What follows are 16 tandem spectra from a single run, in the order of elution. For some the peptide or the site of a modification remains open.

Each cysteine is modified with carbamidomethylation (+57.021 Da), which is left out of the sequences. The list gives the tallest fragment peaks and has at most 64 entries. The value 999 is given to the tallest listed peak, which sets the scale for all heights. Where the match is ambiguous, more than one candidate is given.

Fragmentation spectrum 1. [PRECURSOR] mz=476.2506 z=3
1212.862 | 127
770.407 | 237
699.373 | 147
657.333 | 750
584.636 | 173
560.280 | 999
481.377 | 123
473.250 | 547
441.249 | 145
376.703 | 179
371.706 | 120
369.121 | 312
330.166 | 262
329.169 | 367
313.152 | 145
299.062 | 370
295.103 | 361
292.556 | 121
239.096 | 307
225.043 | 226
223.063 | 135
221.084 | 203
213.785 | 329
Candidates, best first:
* K[+72.0211]EKPGSAPSGGPSR: 35%
* KEK[+72.0211]PGSAPSGGPSR: 5%
* something else: 60%
Annotated peaks for the first candidate: 473.250 is y5 | 560.280 is y6 | 657.333 is y7 | 329.169 is y7++ | 330.166 is b2 | 699.373 is b6 | 770.407 is b7 | 376.703 is b7-H2O++ | 313.152 is int. PGSA

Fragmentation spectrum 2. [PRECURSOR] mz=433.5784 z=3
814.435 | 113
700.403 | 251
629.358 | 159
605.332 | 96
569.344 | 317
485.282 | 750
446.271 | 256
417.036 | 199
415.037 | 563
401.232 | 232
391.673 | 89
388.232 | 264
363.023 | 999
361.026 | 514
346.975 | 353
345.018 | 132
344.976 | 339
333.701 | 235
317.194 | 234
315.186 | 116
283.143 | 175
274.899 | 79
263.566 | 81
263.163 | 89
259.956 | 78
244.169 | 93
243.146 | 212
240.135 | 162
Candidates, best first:
* KTQAK[+72.0211]ANPAAAR: 35%
* K[+72.0211]TQAKANPAAAR: 5%
* something else: 60%
Annotated peaks for the first candidate: 317.194 is y3 | 388.232 is y4 | 485.282 is y5 | 243.146 is y5++ | 629.358 is b5 | 315.186 is b5++ | 700.403 is b6 | 814.435 is b7 | 240.135 is int. PAA | 283.143 is int. ANP

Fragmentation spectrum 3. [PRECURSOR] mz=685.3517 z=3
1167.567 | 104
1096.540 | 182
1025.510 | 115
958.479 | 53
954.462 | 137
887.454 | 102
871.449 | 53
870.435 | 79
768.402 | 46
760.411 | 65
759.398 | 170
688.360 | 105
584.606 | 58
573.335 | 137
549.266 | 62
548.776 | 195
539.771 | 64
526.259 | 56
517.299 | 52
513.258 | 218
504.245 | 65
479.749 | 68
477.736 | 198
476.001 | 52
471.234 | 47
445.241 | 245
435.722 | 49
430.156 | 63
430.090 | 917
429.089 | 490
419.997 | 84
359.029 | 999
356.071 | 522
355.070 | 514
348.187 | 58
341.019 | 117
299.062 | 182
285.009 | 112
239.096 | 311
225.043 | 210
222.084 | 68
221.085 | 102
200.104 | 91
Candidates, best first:
* AGADRPK[+72.0211]GEAAAQADKPNSK: 85%
* something else: 15%
Modified residues: lactylation on K7
Elemental formula: C84H140N28O32
Precursor error: +7.0 ppm
Protein: Inhibitor of growth protein 1 (ING1, Q9UK53)
Residues: 272-291
Order not shown by the fragments: A1-A3, D4-R5, P6-K7, G8-E9, N18-K20
Annotated peaks: 348.187 is y3 | 445.241 is y4 | 573.335 is y5 | 688.360 is y6 | 759.398 is y7 | 887.454 is y8 | 958.479 is y9 | 479.749 is y9++ | 200.104 is b3 | 471.234 is b5 | 768.402 is b7 | 954.462 is b9 | 477.736 is b9++ | 1025.510 is b10 | 513.258 is b10++ | 1096.540 is b11 | 548.776 is b11++ | 1167.567 is b12 | 870.435 is y8-NH3 | 435.722 is y8-NH3++ | 504.245 is b10-H2O++ | 539.771 is b11-H2O++

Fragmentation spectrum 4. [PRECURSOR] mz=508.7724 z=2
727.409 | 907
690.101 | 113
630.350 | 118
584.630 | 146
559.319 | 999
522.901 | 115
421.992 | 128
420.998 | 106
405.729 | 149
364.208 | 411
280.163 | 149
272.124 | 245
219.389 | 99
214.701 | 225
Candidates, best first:
* STTPAPK[+72.0211]SR: 40%
* something else: 60%
Annotated peaks: 559.319 is y4 | 280.163 is y4++ | 727.409 is y6 | 364.208 is y6++ | 405.729 is y7-H2O++ | 272.124 is b3-H2O

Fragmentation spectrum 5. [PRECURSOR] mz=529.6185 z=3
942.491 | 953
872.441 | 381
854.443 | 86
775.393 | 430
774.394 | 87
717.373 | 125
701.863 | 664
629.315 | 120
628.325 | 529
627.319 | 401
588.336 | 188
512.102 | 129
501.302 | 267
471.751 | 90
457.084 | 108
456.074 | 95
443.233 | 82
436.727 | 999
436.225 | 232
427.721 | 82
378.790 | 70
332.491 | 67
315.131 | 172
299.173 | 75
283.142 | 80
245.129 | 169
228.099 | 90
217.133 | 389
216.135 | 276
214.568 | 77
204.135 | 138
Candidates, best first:
* AIGSTSKPQESPK[+72.0211]GK: 35%
* something else: 65%
Annotated peaks: 204.135 is y2 | 501.302 is y4 | 588.336 is y5 | 717.373 is y6 | 942.491 is y8 | 471.751 is y8++ | 701.863 is y13++ | 628.325 is b7-NH3

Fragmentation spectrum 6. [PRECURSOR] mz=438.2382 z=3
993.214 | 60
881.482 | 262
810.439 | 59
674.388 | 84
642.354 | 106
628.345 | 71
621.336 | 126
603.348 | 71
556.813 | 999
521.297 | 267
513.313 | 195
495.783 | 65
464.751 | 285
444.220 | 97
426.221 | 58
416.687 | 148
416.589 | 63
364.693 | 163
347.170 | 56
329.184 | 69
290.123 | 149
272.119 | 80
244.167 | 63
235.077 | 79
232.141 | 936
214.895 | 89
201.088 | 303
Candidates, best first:
* AEALK[+72.0211]QRPDGR: 90%
Modified residues: lactylation on K5
Elemental formula: C54H93N19O19
Precursor error: +2.5 ppm
Protein: Nipped-B-like protein (NIPBL, Q6KC79)
Residues: 798-808
Order not shown by the fragments: Q6-R7, G10-R11
Annotated peaks: 232.141 is y2 | 347.170 is y3 | 444.220 is y4 | 364.693 is y6++ | 464.751 is y7++ | 521.297 is y8++ | 556.813 is y9++ | 621.336 is y10++ | 201.088 is b2 | 272.119 is b3 | 329.184 is int. K[+72.0211]Q

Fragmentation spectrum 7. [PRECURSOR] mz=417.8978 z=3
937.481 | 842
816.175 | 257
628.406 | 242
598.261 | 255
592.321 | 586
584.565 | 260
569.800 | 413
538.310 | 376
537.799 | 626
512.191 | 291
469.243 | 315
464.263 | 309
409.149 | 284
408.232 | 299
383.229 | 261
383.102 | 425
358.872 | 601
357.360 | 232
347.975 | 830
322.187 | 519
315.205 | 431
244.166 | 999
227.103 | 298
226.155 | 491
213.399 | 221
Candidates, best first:
* IPEM[+15.9949]HLK[+72.0211]APK: 75%
* something else: 25%
Annotated peaks: 244.166 is y2 | 315.205 is y3 | 628.406 is y5 | 383.229 is y6++ | 569.800 is y9++ | 937.481 is b7 | 469.243 is b7++ | 226.155 is y2-H2O | 537.799 is y9-CH4SO++

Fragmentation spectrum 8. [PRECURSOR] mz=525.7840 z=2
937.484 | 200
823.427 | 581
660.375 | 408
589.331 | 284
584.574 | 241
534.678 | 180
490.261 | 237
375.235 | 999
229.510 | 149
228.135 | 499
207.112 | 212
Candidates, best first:
* LNYAVDK[+72.0211]R: 90%
Modified residues: lactylation on K7
Elemental formula: C46H75N13O15
Precursor error: +2.7 ppm
Protein: ESF1 homolog (ESF1, Q9H501)
Residues: 49-56
Order not shown by the fragments: K7-R8
Annotated peaks: 375.235 is y2 | 490.261 is y3 | 589.331 is y4 | 660.375 is y5 | 823.427 is y6 | 937.484 is y7 | 228.135 is b2

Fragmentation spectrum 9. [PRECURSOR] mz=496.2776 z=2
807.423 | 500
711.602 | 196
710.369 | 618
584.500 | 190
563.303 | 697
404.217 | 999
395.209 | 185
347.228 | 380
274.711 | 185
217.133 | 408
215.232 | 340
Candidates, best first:
* ALPFSEK[+72.0211]K: 75%
* ALPFSEKK[+72.0211]: 15%
Protein: Mitotic deacetylase-associated SANT domain protein (MIDEAS, Q6PJG2)
Residues: 1015-1022
Annotated peaks for the first candidate: 347.228 is y2 | 563.303 is y4 | 710.369 is y5 | 807.423 is y6 | 404.217 is y6++ | 395.209 is y6-H2O++

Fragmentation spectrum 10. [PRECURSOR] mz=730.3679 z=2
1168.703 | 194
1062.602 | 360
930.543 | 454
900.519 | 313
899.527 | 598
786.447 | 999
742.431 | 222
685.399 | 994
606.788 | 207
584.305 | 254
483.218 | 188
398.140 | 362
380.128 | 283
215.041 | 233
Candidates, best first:
* YSM[+15.9949]YLTPK[+72.0211]GGVR: 40%
* something else: 60%
Annotated peaks: 685.399 is y6 | 786.447 is y7 | 899.527 is y8 | 1062.602 is y9 | 398.140 is b3 | 380.128 is b3-H2O

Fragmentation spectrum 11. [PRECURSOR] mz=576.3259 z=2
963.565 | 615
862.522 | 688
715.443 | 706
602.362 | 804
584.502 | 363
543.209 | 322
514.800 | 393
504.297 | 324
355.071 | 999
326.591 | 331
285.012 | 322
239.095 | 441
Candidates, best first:
* STTFLK[+72.0211]NIR: 90%
Modified residues: lactylation on K6
Elemental formula: C51H86N14O16
Precursor error: +2.3 ppm
Protein: Histone-lysine N-methyltransferase 2B (KMT2B, Q9UMN6)
Residues: 517-525
Order not shown by the fragments: S1-T2, K6-R9
Annotated peaks: 602.362 is y4 | 715.443 is y5 | 862.522 is y6 | 963.565 is y7

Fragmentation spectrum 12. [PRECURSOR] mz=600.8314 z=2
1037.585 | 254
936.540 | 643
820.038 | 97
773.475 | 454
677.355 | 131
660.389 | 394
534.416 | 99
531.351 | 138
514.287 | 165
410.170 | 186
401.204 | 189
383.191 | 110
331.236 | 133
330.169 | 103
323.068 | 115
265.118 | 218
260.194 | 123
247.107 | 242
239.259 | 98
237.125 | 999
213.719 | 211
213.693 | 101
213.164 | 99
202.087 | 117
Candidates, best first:
* YTYLEK[+72.0211]AIK: 90%
Modified residues: lactylation on K6
Elemental formula: C57H89N11O17
Precursor error: +3.7 ppm
Protein: Ubiquitin carboxyl-terminal hydrolase 7 (USP7, Q93009)
Residues: 1091-1099
Order not shown by the fragments: I8-K9
Annotated peaks: 260.194 is y2 | 331.236 is y3 | 531.351 is y4 | 660.389 is y5 | 773.475 is y6 | 936.540 is y7 | 1037.585 is y8 | 265.118 is b2 | 247.107 is b2-H2O | 410.170 is b3-H2O | 237.125 is a2 | 383.191 is int. EK[+72.0211]A-H2O | 401.204 is int. EK[+72.0211]A | 514.287 is int. LEK[+72.0211]A

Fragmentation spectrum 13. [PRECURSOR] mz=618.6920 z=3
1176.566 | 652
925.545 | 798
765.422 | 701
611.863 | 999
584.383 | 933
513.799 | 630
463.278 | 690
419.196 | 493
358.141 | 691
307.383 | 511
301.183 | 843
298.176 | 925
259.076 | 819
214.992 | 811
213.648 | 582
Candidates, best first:
* LSAM[+15.9949]LVPVTPEVK[+72.0211]PKR via the M+1 peak: 20%
* LSAM[+15.9949]LVPVTPEVKPK[+72.0211]R via the M+1 peak: 20%
* something else: 60%
Annotated peaks for the first candidate: 925.545 is y7 | 463.278 is y7++ | 513.799 is y8++ | 611.863 is y10++ | 419.196 is b4 | 298.176 is int. PVT

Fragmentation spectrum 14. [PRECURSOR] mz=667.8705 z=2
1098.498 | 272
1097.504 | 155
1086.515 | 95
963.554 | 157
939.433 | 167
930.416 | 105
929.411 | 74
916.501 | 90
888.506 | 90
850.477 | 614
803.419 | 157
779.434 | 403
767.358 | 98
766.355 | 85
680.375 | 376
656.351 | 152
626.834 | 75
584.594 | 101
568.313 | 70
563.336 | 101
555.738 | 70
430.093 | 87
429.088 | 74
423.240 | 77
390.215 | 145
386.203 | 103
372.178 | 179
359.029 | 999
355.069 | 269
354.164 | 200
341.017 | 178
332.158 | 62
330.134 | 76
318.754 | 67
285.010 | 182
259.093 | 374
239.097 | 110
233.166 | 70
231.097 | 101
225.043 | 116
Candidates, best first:
* EELLAVGK[+72.0211]FTR: 75%
* something else: 25%
Annotated peaks: 423.240 is y3 | 680.375 is y5 | 779.434 is y6 | 850.477 is y7 | 963.554 is y8 | 259.093 is b2 | 372.178 is b3 | 354.164 is b3-H2O | 231.097 is a2

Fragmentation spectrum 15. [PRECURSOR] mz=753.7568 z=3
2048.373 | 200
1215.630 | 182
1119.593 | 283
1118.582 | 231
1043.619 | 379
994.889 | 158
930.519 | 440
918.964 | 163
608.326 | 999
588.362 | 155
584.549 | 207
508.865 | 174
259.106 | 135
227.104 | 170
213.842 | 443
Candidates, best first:
* KPELVISYLPPGMASK[+72.0211]INTK via the M+1 peak: 30%
* KPELVISYLPPGMASKINTK[+72.0211] via the M+1 peak: 10%
* something else: 60%
Annotated peaks for the first candidate: 1118.582 is y10 | 1215.630 is y11 | 608.326 is y11++ | 930.519 is b8 | 1043.619 is b9 | 1119.593 is y10 iso1

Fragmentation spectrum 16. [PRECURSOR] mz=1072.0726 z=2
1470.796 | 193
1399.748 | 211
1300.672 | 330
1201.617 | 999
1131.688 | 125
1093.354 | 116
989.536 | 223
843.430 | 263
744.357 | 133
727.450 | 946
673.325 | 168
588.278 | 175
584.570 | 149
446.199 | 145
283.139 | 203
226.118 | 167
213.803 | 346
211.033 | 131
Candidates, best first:
* VGPQYQAVVPDFDPAK[+72.0211]LAR: 35%
* something else: 65%
Annotated peaks: 727.450 is y6 | 989.536 is y8 | 1201.617 is y10 | 1300.672 is y11 | 1399.748 is y12 | 1470.796 is y13 | 673.325 is b6 | 744.357 is b7 | 843.430 is b8 | 226.118 is int. PQ | 283.139 is int. GPQ | 446.199 is int. GPQY | 588.278 is int. PQYQA

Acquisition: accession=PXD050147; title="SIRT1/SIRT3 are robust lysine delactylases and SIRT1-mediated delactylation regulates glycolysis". The sample analysed here came from Homo sapiens. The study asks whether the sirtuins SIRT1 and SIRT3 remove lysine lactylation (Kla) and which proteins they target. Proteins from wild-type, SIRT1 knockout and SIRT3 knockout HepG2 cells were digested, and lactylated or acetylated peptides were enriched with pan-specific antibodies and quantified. Sample conditions: strain: HepG2; material: cells; health: hepatoblastoma; genotype: wild type; extract: lysine lactylation peptide enrichment (pan anti-Kla). Proteins were cut into peptides with trypsin. How were the spectra acquired? On Q Exactive HF, using HCD.